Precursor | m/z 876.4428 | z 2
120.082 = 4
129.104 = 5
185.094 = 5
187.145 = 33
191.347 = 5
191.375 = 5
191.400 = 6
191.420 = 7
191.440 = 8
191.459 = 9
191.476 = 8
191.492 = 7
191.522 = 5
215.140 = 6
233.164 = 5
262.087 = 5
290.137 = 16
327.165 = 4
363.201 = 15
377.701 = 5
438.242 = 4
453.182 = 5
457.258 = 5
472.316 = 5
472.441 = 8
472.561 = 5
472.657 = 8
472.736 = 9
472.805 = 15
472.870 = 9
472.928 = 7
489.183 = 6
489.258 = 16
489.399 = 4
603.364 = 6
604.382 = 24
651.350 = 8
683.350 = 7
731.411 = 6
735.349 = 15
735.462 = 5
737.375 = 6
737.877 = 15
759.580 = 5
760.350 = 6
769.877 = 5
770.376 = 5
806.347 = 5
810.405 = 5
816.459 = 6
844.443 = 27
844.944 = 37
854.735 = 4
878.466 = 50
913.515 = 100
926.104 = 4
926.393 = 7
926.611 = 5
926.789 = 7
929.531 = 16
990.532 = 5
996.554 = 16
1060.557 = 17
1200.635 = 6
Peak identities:
immonium F: 120.082
a2: 187.145
b2: 215.140
y3: 363.201
int(TGFM[Oxidation]): 453.182
y8(2+): 457.258
y5: 604.382
y12-CH4SO(2+): 651.350
y12(2+): 683.350
y7: 816.459
parent-CH4SO(2+): 844.443
parent-CH4SO(2+) isotope: 844.944
y8: 913.515
y9-CH4SO: 996.554
y9: 1060.557
Top hit: TLGDTGFM[Oxidation]PPDKITRS - 0.90
Elemental formula: C75H122N20O26S
Calculated mass: 1750.8560 Da
Explained intensity: 45%
Backbone bonds with an ion: 7 of 15
Source protein: Serine/threonine-protein phosphatase PGAM5, mitochondrial (PGAM5, Q96HS1)
Species: Homo sapiens
Residues whose order the peaks leave open: T1-L2, G3-D4, T5-F7, P10-D11, K12-I13, T14-S16

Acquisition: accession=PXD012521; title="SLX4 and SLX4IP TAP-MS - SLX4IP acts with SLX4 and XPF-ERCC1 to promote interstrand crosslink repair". The sample derives from Homo sapiens. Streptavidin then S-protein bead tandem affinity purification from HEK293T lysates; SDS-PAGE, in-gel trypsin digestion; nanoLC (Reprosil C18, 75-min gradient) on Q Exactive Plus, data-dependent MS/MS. Experimental condition: strain: HEK293T; material: cells; treatment: untreated; extract: tandem affinity purification (streptavidin and S-protein beads). Digestion of the proteins employed trypsin. Peptide fragmentation: HCD.